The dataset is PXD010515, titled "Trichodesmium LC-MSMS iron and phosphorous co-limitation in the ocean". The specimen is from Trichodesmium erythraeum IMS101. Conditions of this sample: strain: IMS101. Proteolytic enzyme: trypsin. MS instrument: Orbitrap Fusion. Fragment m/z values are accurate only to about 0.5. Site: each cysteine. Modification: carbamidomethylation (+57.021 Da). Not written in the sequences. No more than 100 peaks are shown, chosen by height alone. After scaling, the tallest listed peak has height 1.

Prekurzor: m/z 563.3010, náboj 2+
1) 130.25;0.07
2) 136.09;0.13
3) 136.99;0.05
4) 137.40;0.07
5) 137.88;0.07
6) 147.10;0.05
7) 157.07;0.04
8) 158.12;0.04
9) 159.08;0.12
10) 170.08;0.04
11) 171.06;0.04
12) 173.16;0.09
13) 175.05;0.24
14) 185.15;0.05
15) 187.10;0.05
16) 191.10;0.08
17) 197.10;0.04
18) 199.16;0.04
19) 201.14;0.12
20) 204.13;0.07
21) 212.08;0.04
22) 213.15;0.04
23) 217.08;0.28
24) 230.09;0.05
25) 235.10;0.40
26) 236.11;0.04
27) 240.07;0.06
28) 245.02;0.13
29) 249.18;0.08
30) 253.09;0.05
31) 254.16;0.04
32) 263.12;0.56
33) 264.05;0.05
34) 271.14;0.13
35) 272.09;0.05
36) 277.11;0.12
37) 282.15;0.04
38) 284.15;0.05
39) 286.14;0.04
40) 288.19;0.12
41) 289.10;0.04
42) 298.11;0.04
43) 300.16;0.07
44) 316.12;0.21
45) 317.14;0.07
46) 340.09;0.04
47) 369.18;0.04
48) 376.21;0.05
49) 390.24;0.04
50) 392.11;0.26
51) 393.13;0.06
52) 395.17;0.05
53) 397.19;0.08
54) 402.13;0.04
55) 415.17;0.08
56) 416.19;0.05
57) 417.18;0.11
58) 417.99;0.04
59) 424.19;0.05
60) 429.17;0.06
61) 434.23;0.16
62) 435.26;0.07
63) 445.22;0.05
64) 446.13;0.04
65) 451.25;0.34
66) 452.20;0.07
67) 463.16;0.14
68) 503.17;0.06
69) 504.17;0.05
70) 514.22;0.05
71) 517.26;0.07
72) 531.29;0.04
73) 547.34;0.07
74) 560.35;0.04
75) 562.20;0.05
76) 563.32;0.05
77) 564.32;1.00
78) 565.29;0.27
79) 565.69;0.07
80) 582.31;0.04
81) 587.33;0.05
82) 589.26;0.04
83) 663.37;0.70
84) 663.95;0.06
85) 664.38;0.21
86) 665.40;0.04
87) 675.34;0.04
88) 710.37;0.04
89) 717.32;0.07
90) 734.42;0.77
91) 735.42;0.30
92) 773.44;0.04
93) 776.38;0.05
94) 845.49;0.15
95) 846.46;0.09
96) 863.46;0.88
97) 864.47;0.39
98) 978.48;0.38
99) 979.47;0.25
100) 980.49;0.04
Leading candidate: FDEAVIYLR, 99%
Mods: none
Molecular formula: C53H80N12O15
Theoretical neutral mass: 1124.5866 Da
Precursor error: +0.7 ppm
Matched intensity: 54%
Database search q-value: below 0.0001
Protein: TPR repeat (Tery_1499, Q115N9)
Position in protein: 93-101
Interpreted peaks:
136.09: immonium Y
157.07: y_1-H2O
175.05: y_1
235.10: a_2
245.02: b_2-H2O
263.12: b_2
271.14: y_2-NH3
288.19: y_2
392.11: b_3
393.13: b_3+i
434.23: y_3-NH3
445.22: b_4-H2O
451.25: y_3
452.20: y_3+i
463.16: b_4
547.34: y_4-NH3
663.37: y_5
675.34: b_6
717.32: y_6-NH3
734.42: y_6
735.42: y_6+i
845.49: y_7-H2O
863.46: y_7
864.47: y_7+i
978.48: y_8
979.47: y_8+i